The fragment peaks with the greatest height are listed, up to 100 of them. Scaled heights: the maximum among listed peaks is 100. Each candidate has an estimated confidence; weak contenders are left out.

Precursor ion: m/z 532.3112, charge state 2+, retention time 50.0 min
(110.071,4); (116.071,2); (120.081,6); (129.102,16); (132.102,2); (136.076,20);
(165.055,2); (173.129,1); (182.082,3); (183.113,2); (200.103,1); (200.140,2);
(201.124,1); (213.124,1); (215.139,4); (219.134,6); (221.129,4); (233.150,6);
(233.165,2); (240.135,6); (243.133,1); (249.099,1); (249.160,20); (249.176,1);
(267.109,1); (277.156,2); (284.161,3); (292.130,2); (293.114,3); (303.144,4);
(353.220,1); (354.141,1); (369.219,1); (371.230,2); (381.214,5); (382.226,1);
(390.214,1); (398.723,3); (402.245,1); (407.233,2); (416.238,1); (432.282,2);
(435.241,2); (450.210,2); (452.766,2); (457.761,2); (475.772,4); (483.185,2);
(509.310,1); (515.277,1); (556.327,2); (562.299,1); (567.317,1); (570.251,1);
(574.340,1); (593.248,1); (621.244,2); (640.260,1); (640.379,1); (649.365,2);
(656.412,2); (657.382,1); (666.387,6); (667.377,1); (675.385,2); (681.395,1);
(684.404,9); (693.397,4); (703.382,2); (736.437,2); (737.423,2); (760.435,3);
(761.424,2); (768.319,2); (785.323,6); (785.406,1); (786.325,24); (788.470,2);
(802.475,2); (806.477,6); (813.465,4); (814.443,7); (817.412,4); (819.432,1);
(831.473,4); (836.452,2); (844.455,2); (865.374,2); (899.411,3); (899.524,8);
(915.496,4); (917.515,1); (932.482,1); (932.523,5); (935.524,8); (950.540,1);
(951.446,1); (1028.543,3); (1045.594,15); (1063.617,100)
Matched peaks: 120.081 -> imm(F), 132.102 -> y1, 215.139 -> y2-H2O, 233.150 -> y2, 240.135 -> b2-H2O, 353.220 -> b3-H2O, 371.230 -> b3, 407.233 -> b7-H2O^2, 416.238 -> b7^2, 432.282 -> y4, 457.761 -> b8-H2O^2, 675.385 -> y6-H2O, 693.397 -> y6, 760.435 -> b6, 788.470 -> y7-H2O, 806.477 -> y7, 813.465 -> b7-H2O, 814.443 -> b7-NH3, 831.473 -> b7, 915.496 -> b8-NH3, 917.515 -> y8-H2O, 932.523 -> b8, 935.524 -> y8, 1063.617 -> precursor
What it could be: {"KEIFNKATL": "confident, 99%"}
Theoretical neutral mass: 1062.6073 Da
Share of listed intensity explained: 42%
Bond coverage: 7 of 8
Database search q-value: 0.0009

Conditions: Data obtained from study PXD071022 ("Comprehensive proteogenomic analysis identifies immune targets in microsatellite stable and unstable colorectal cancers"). organism=Homo sapiens. Sample conditions: material: primary tumor tissue (large intestine); clinical group: colorectal adenocarcinoma; extract: HLA class I peptides (W6/32 immunoprecipitation). No protease step here; the peptides were measured undigested. Tandem mass spectra were obtained on Orbitrap Ascend.